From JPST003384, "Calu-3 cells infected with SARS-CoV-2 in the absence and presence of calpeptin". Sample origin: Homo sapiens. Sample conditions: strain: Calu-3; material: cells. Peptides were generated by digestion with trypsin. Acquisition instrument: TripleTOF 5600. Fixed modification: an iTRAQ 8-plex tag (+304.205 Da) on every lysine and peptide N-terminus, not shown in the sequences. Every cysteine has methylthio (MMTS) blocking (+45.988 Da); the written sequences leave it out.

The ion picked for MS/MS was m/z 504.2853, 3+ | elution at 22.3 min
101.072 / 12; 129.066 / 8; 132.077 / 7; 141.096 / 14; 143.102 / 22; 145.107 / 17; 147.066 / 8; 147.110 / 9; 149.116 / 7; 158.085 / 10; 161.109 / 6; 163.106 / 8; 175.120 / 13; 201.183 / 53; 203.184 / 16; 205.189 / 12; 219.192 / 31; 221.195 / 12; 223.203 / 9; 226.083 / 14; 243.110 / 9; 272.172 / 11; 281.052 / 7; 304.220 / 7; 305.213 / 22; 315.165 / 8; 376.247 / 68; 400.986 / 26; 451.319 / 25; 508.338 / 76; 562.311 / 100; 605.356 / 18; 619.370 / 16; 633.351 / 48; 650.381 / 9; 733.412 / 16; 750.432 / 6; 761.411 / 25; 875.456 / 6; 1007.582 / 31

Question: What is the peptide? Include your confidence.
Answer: AEGAQNQGK - 99%

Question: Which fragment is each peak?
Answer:
Imm-Q 101.072
int GA 129.066
int QN 243.110
whole tag 305.213
b(1)+ 376.247
y(1)+ 451.319
y(2)+ 508.338
b(3)+ 562.311
a(4)+ 605.356
y(3)-NH3+ 619.370
b(4)+ 633.351
y(4)-NH3+ 733.412
y(4)+ 750.432
b(5)+ 761.411
b(6)+ 875.456

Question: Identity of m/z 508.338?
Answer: The peak at m/z 508.338 is assigned to y(2)+, which represents the last 2 residues (GK), charge 1+.

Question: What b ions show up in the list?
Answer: b1, b3, b4, b5 and b6.